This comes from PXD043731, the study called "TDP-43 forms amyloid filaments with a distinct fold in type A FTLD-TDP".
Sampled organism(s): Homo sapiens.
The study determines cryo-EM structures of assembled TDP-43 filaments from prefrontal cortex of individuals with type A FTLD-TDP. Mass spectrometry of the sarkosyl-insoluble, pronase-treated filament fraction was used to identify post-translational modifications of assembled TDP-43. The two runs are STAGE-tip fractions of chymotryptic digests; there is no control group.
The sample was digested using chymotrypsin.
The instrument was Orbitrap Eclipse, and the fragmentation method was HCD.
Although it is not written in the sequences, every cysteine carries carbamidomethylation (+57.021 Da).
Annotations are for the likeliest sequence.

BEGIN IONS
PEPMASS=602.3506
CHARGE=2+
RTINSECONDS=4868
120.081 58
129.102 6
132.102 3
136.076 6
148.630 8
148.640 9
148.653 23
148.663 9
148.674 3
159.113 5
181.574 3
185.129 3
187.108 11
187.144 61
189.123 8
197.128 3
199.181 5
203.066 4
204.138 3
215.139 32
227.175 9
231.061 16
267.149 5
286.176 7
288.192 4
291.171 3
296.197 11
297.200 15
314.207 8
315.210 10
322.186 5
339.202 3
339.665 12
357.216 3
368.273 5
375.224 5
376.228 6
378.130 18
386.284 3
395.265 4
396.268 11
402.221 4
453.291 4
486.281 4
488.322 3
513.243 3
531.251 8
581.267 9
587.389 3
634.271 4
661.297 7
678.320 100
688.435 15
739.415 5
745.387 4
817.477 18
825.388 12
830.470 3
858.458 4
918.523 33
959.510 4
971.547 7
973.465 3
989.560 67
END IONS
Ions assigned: 132.102 [y1]; 187.144 [a2]; 197.128 [b2-H2O]; 215.139 [b2]; 227.175 [y2-H2O]; 286.176 [b3]; 314.207 [y3-H2O]; 486.281 [y9-H2O++]; 488.322 [y4]; 587.389 [y5]; 688.435 [y6]; 817.477 [y7]; 918.523 [y8]; 959.510 [b9]; 971.547 [y9-H2O]; 989.560 [y9]
Match: TLATETVRSIL 99%
Molecular formula: C52H94N14O18 | Precursor mass error: -0.3 ppm | Explained intensity: 37% | Cleavages seen: 8 of 10 | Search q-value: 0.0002 | Precursor neutral mass: 1202.687 Da
Probably co-isolated: DDFFPGSDRF (2+, m/z 601.76): 231.061 [b2]; 322.186 [y2]; 378.130 [b3]; 581.267 [y5]; 678.320 [y6]; 825.388 [y7]